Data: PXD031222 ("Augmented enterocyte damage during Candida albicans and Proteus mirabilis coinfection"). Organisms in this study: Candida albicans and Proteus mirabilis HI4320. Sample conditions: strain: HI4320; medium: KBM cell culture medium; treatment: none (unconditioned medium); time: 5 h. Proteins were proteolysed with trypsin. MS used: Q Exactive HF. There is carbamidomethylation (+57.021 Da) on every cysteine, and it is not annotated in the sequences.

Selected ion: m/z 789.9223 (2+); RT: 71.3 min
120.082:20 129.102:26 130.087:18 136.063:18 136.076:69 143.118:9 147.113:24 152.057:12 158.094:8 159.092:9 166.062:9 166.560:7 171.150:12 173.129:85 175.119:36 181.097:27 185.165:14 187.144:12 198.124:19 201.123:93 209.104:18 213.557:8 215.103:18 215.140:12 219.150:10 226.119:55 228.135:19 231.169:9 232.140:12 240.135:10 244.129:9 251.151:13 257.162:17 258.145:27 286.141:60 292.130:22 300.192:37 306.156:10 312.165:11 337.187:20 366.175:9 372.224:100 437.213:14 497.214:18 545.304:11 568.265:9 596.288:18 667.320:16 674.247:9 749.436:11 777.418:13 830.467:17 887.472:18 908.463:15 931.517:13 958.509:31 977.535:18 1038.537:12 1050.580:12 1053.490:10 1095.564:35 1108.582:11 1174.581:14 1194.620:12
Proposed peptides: {"VDAVVHAGEQIWVR": "very high"}
Mods: none
Error: -0.9 ppm
Cleavages seen: 7 of 13
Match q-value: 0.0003
Order taken from the database: V1-D2, G8-V13
Fragment annotation: 158.094: y1-NH3, 159.092: immonium W, 175.119: y1, 215.103: b2, 257.162: y2-NH3, 258.145: a3, 286.141: b3, 887.472: y7, 958.509: y8, 1095.564: y9, 1194.620: y10